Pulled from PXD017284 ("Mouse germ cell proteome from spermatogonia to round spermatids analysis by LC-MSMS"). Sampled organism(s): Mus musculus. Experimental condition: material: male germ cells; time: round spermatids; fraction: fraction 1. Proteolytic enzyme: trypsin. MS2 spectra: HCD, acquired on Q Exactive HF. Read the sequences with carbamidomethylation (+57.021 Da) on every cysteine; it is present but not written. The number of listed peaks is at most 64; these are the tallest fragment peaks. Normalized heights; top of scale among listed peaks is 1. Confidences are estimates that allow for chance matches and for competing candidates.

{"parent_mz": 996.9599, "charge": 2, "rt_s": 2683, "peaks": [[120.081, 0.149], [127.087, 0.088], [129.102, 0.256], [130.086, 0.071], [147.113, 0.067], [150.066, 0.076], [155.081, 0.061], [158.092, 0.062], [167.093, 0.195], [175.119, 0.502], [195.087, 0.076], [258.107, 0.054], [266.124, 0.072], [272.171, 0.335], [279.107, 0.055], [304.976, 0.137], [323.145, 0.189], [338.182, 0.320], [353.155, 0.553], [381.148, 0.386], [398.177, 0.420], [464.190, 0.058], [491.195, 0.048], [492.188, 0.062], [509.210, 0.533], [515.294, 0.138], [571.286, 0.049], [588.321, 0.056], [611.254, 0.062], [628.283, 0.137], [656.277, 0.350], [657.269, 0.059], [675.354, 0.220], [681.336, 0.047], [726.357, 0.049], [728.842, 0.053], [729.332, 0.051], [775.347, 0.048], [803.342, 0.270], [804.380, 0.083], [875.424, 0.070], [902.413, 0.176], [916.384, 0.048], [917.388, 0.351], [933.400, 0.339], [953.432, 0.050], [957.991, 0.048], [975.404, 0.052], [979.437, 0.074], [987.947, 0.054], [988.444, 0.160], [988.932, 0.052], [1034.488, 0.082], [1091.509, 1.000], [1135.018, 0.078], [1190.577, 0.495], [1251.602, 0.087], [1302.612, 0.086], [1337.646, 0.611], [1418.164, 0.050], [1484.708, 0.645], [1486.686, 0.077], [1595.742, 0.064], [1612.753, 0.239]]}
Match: GEGHQFFVGTEESHIYR
How sure: confident, 99%
Mods: none | Chemical formula: C89H125N25O28 | Mass error: -3.7 ppm | Explained intensity: 65% | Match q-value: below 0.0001 | Protein match: Cilia- and flagella-associated protein 52 (Cfap52, Q5F201) | Location: 300-316 | Observed mass: 1991.905 Da
Marked peaks: y1 (175.119) | y2 (338.182) | y4 (588.321) | y5 (675.354) | y8 (1034.488) | y9 (1091.509) | y10 (1190.577) | y11 (1337.646) | y12 (1484.708) | y14++ (875.424) | b4 (381.148) | b5 (509.210) | b6 (656.277) | b7 (803.342) | b8 (902.413) | y1-NH3 (158.092) | y13-NH3 (1595.742) | b5-H2O (491.195) | a4 (353.155) | a6 (628.283) | a7 (775.347) | precursor-H2O++ (987.947) | precursor-NH3++ (988.444) | int(GH-CO) (167.093) | int(GH) (195.087) | int(HQ) (266.124) | int(GHQ) (323.145) | imm(F) (120.081)